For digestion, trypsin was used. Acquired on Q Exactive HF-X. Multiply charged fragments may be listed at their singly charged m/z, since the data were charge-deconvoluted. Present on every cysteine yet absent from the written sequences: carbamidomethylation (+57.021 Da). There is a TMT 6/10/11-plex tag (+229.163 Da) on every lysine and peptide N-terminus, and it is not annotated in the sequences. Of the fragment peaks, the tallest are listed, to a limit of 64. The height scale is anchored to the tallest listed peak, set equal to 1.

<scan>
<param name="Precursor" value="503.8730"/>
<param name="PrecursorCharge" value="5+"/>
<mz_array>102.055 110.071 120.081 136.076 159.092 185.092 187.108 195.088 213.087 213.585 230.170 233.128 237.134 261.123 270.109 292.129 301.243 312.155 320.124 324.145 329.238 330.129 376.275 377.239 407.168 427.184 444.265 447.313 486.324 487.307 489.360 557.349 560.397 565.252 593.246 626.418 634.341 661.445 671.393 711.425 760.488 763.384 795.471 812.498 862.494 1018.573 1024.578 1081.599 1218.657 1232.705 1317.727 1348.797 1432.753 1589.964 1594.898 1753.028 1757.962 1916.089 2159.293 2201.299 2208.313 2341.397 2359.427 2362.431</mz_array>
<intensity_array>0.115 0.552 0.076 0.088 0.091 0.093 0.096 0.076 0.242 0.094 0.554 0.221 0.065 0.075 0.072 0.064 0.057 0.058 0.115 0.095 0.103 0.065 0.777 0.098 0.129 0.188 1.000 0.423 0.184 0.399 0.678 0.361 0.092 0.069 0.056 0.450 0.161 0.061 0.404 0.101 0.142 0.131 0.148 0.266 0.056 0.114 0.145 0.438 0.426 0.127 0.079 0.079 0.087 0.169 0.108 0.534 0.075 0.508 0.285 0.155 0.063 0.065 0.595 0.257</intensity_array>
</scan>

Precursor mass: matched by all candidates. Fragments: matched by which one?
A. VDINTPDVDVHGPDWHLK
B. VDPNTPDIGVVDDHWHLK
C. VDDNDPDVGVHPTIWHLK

Candidate A.

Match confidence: very high, 99%
Interpreted peaks: b2 at 444.265; y1 at 376.275; y2 at 489.360; cleaved tag at 230.170; imm(H) at 110.071; y3 at 626.418; y7 at 1081.599; y8 at 1218.657; b4 at 671.393; b3 at 557.349; y4 at 812.498; internal PD at 213.087; internal PDVD at 427.184; y4-NH3 at 795.471; y6 at 1024.578; internal HGPD at 407.168; b1 at 329.238; internal WH at 324.145; internal PD-CO at 185.092; imm(W) at 159.092; y10 at 1432.753; y9 at 1317.727; internal HG at 195.088; internal GPD at 270.109; internal DVD at 330.129; internal VH at 237.134; internal PDV at 312.155; a1 at 301.243